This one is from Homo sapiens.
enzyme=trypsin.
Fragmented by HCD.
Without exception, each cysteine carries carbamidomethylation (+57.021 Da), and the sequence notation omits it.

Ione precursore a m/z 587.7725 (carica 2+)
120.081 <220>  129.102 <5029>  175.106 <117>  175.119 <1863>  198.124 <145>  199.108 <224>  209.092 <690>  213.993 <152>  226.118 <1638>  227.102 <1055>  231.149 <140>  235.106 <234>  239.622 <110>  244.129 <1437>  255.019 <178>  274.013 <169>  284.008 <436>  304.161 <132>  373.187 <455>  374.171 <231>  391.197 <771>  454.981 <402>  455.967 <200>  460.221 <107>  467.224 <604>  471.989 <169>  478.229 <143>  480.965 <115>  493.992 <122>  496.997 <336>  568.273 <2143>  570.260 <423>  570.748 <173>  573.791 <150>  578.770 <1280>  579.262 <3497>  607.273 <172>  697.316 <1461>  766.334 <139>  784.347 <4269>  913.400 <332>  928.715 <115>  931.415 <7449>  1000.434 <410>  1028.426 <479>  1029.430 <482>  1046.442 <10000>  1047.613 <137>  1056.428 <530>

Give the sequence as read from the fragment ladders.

The uncharged mass of the precursor at m/z 587.7725 (2+) is 1173.530 Da.

We read the y series from the C-terminus, starting from water plus a proton (19.018):
y1 175.119: +156.101 = R
y2 304.161: +129.042 = E
y3 467.224: +163.063 = Y
y4 568.273: +101.049 = T
y5 697.316: +129.043 = E
y6 784.347: +87.031 = S
y7 931.415: +147.068 = F
y8 1046.442: +115.027 = D
Delta mass, final y ion to intact peptide (MH+): 128.10 = K

We read the b series from the N-terminus, starting from a proton (1.007):
b2 244.129: +243.122 = tentatively D + K, or R + S, order unknown
b3 391.197: +147.068 = F
b4 478.229: +87.032 = S
b5 607.273: +129.044 = E
b 1000.434: +393.161 = residues not identified by this step
Subtract the last b ion from the whole peptide (MH+, less water): 156.09 = R

Matched to KDFSETYER, 1173.530 Da calc.

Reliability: very high
Identified fragments:
- 1046.442: y8
- 931.415: y7
- 784.347: y6
- 579.262: parent-NH3 2+
- 568.273: y4
- 175.119: y1
- 226.118: b2-H2O
- 697.316: y5
- 244.129: b2
- 578.770: parent-H2O 2+
- 227.102: b2-NH3
- 391.197: b3
- 467.224: y3
- 1029.430: y8-H2O 13C
- 1028.426: y8-H2O
- 373.187: b3-H2O
- 1000.434: b8
- 913.400: y7-H2O
- 235.106: int(FS)
- 374.171: b3-NH3
- 120.081: immonium F
- 607.273: b5
- 478.229: b4
- 766.334: y6-H2O
- 304.161: y2
- 460.221: b4-H2O